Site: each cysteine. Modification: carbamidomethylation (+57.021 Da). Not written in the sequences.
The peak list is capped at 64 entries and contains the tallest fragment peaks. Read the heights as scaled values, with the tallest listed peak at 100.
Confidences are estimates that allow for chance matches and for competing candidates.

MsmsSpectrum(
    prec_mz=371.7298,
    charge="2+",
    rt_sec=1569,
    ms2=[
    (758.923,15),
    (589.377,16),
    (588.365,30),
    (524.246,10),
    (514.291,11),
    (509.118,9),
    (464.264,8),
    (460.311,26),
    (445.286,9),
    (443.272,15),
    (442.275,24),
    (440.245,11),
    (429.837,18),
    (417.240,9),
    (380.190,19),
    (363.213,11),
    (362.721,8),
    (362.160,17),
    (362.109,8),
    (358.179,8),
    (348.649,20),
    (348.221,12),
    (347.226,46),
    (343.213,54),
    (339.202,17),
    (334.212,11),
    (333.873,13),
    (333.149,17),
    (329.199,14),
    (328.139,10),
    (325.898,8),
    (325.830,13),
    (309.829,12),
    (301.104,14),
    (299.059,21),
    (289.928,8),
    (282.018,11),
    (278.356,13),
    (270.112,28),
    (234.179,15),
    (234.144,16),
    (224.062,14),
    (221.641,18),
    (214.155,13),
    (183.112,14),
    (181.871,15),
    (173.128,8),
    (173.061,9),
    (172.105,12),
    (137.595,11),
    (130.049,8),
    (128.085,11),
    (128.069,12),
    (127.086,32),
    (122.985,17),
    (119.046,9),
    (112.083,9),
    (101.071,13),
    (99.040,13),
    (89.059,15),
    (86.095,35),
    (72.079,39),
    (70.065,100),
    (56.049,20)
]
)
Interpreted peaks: 234.144 = y2+ +SK, 347.226 = y3+ +L, 460.311 = y4+ +L, 588.365 = y5+ +Q, 343.213 = y6++ +P, 334.212 = y6-H2O++, 127.086 = a2+, 362.721 = prec-H2O++, 363.213 = prec-NH3++, 339.202 = internal PQL, 70.065 = Imm-P, 86.095 = Imm-L/I, 101.071 = Imm-Q
Assignment: GPQLLSK (99%)
Mods: none | Theoretical neutral mass: 741.4385 Da | Mass error: +8.8 ppm | Share of listed intensity explained: 36% | Bond coverage: 5 of 6 | Source protein: AAA family ATPase (aaa, I3R764) | Residues: 529-535 | Neutral mass: 741.445 Da | Stretches of unproven order: S6-K7

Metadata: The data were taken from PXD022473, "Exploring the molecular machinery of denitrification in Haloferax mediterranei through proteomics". The biological material was derived from Haloferax mediterranei ATCC 33500. The sample: strain: R-4 (ATCC 33500); material: membrane fraction (detergent micelles); genotype: wild type; treatment: anaerobic with 50 mM nitrate (denitrifying); time: 6 days anaerobic incubation; medium: 20% salt water with 0.5% yeast extract; extract: Triton X-100 solubilised membrane proteins; method: reversed-phase peptide LC, positive ESI QTOF, Auto MS/MS. Cleaved with trypsin. Spectra were acquired by CID fragmentation.